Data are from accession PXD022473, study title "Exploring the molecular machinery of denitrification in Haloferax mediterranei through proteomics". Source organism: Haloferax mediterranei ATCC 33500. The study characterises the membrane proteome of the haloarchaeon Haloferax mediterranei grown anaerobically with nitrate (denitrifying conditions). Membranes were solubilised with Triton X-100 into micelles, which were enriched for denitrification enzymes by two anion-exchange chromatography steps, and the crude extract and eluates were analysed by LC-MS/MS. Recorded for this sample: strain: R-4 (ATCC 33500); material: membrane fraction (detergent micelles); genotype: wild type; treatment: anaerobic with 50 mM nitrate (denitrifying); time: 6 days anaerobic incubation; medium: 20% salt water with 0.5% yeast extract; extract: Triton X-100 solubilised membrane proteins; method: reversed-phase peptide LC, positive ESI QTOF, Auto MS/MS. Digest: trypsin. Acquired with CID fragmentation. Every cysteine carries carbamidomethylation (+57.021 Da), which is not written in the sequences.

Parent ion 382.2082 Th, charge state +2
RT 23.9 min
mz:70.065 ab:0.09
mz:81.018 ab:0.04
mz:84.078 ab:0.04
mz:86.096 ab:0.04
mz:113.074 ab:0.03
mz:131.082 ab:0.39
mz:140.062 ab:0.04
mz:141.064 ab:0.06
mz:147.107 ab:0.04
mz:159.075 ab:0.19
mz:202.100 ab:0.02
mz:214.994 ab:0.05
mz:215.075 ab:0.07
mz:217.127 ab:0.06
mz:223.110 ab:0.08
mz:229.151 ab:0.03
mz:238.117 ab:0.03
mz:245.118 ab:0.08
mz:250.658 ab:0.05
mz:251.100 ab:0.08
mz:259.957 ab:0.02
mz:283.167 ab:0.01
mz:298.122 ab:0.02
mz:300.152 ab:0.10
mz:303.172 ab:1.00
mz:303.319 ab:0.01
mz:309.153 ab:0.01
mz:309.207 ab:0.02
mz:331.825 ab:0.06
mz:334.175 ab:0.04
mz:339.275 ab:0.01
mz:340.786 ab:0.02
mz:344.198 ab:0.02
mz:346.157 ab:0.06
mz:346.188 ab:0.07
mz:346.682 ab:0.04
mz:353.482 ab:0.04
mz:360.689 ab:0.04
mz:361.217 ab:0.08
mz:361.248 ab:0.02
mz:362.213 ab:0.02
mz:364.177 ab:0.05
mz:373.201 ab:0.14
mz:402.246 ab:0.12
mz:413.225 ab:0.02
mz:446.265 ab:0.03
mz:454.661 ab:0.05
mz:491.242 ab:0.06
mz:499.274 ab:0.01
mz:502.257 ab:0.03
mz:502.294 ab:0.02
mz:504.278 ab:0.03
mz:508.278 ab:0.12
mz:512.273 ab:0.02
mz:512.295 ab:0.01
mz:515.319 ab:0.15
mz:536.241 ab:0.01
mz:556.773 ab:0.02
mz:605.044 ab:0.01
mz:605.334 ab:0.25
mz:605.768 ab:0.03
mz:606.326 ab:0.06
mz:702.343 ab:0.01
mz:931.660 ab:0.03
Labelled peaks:
70.07,P immonium
131.08,a2
141.06,b2-H2O
159.08,b2
238.12,b3-H2O
245.12,y2-NH3
303.17,y5²⁺
334.18,int FVS
346.68,y6²⁺
361.22,y3
373.20,prec-H2O²⁺
502.26,b5
508.28,y4
605.33,y5
Proposed peptide: ASPFVSR 85%; or other 15%
Mods: none; Chemical formula: C34H54N10O10; Monoisotopic mass: 762.4024 Da; Error: -0.8 ppm; Explained intensity: 56%; Cleavages seen: 5 of 6; Stretches of unproven order: S6-R7